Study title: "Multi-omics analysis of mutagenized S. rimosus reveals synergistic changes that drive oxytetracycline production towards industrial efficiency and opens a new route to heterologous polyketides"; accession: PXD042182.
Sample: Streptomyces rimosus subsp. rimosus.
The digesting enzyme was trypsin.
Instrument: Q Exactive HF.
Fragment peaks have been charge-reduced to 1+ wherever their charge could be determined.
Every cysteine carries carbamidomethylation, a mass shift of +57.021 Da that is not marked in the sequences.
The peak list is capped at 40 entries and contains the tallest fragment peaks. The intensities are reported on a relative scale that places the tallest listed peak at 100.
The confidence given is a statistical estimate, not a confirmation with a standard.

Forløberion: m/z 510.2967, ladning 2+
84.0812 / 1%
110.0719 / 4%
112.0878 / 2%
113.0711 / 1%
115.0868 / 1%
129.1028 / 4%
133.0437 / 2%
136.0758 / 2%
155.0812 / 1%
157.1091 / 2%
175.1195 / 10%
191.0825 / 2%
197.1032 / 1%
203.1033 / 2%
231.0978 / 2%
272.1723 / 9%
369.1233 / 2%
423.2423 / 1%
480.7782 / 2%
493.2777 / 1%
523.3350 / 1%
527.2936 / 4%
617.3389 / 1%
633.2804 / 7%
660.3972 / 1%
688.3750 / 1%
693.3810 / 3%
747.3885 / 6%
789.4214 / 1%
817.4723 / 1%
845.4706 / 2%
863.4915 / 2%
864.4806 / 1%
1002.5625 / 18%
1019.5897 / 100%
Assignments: H immonium at 110.07, R-NH3 immonium at 112.09, y1-H2O at 157.11, y1 at 175.12, b2-NH3 at 197.10, b8^2 at 423.24, b5 at 523.34, b6 at 660.40, y6 at 693.38, b8 at 845.47, y8 at 863.49, parent at 1019.59
ID: RGLPVHGQR 0.90
Calculated mass: 1018.5784 Da; Precursor error: +0.4 ppm; Intensity explained: 64%; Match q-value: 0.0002; Protein match: Small ribosomal subunit protein uS13 (rpsM1, A0ABY3Z4L3); Protein positions: 94-102; Protein's organism: Streptomyces rimosus; Measured neutral mass: 1018.579 Da; Order not shown by the fragments: G2-L3, P4-V5, G7-Q8